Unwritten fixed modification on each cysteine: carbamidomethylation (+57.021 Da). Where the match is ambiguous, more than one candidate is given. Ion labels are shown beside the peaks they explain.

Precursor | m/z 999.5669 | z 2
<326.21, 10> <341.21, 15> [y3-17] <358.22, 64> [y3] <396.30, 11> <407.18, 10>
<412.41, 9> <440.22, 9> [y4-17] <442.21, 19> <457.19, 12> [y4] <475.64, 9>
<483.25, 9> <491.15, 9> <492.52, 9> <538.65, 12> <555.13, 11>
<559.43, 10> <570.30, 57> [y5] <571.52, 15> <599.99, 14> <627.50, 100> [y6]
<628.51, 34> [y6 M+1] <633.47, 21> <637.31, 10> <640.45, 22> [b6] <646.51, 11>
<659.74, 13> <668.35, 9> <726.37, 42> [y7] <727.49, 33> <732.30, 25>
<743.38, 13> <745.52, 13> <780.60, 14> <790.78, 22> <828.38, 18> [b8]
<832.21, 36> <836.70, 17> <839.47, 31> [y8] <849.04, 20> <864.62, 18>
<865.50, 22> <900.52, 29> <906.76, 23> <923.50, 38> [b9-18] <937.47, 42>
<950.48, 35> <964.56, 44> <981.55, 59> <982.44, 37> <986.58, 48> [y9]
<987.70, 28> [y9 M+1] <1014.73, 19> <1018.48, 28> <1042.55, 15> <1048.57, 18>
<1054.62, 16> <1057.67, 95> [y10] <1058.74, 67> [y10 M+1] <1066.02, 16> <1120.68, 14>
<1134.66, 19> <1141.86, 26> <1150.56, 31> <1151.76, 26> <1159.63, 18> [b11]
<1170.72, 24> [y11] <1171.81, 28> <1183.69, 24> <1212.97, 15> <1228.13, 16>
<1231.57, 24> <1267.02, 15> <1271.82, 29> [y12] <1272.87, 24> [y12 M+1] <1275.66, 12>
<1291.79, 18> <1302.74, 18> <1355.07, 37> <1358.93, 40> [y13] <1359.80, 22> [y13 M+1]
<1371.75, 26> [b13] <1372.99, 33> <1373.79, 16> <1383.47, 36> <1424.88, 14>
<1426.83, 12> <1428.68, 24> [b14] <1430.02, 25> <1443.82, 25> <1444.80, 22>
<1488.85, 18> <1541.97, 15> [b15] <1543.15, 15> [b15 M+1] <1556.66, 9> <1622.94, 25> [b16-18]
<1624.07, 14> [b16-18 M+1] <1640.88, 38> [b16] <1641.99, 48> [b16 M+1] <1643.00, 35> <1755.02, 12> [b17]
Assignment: SENPVLSTIAFLVGLVNPK (secure)
Formula: C92H152N22O27; Calculated mass: 1997.1197 Da; Error: -0.2 ppm; Share of listed intensity explained: 43%; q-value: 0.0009; Protein match: SWI/SNF complex subunit SWI3 (SWI3, P32591); Protein positions: 603-621; Protein's organism: Saccharomyces cerevisiae; Precursor neutral mass: 1997.119 Da; Residues whose order the peaks leave open: S1-L6, P18-K19

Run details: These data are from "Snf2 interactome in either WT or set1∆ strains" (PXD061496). Source organism: Saccharomyces cerevisiae. For digestion, trypsin was used. Instrument for these spectra: Orbitrap Fusion. MS2 resolution: low (0.5 m/z tolerance).